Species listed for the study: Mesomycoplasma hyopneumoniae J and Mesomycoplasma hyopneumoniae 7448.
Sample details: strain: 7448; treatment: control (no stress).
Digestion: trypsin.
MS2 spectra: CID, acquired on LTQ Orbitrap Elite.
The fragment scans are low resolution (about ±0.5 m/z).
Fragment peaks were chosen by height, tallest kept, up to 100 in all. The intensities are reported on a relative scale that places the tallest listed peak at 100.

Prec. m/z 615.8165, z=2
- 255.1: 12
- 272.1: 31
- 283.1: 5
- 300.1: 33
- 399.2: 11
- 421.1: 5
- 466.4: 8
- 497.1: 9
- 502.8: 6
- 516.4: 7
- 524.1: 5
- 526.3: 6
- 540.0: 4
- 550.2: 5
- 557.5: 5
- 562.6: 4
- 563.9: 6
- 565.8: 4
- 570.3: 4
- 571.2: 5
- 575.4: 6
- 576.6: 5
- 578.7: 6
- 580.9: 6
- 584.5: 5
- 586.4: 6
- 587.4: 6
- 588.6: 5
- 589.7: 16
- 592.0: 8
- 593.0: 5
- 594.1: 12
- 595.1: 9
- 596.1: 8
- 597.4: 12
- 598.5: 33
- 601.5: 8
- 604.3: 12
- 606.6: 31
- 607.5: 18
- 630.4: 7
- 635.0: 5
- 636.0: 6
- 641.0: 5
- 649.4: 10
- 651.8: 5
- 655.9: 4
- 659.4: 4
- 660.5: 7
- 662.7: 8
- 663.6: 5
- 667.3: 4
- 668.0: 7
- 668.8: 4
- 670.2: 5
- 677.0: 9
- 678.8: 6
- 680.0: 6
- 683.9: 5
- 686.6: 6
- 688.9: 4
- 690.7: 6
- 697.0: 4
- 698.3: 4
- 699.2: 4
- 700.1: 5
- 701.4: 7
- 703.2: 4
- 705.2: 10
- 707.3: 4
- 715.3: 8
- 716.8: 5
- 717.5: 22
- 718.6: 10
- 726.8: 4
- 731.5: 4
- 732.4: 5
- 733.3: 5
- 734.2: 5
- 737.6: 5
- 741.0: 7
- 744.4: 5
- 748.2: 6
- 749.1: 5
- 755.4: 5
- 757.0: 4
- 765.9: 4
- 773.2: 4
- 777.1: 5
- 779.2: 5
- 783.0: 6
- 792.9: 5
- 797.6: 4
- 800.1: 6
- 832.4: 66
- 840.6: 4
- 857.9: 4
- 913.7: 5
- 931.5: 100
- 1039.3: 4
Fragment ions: y4 516.4; y5 630.4; y6 717.5; y7 832.4; y8 931.5; y8(2+) 466.4; b2 300.1; b3 399.2; b5 601.5; b6 715.3; b6-NH3 698.3; a2 272.1; prec-H2O(2+) 606.6; y6+i 718.6
Leading candidate: WLVDSNNNIR
Certainty: near certain
Monoisotopic mass: 1229.6153 Da
Share of listed intensity explained: 39%
Bond coverage: 5 of 9
Protein match: Adhesin (MHJ_0194, Q4AAD6)
Location: 72-81
Measured neutral mass: 1229.618 Da